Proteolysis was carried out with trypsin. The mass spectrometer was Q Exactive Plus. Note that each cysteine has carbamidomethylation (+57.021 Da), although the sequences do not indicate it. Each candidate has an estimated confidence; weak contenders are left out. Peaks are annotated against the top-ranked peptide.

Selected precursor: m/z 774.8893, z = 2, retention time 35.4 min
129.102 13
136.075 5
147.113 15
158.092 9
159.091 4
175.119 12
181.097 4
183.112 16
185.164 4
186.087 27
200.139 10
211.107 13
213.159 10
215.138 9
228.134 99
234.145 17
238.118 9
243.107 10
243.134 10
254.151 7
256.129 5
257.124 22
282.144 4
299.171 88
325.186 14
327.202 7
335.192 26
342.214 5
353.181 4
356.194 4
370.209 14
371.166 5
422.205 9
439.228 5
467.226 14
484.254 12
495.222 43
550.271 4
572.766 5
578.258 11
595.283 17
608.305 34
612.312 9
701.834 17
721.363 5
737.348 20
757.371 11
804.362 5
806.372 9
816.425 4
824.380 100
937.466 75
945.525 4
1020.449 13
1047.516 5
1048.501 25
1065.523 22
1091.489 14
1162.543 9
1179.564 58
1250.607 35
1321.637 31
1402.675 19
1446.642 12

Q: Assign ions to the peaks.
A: 147.113 [y(1)], 234.145 [y(2)], 335.192 [y(3)], 495.222 [y(4)], 608.305 [y(5)], 737.348 [y(6)], 824.380 [y(7)], 937.466 [y(8)], 1065.523 [y(9)], 1179.564 [y(10)], 1250.607 [y(11)], 1321.637 [y(12)], 228.134 [b(2)], 299.171 [b(3)], 370.209 [b(4)], 484.254 [b(5)], 612.312 [b(6)], 129.102 [y(1)-H2O], 806.372 [y(7)-H2O], 1047.516 [y(9)-H2O], 1048.501 [y(9)-NH3], 1162.543 [y(10)-NH3], 211.107 [b(2)-NH3], 282.144 [b(3)-NH3], 353.181 [b(4)-NH3], 467.226 [b(5)-NH3], 595.283 [b(6)-NH3], 200.139 [a(2)], 342.214 [a(4)], 158.092 [internal NA-CO], 186.087 [internal NA], 215.138 [internal EL-CO], 243.107 [internal NQ], 243.134 [internal EL], 257.124 [internal NAA], 356.194 [internal NQL], 371.166 [internal NAAN]

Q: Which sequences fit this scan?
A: INAANQLSELCTSK
Certainty: firm, 99%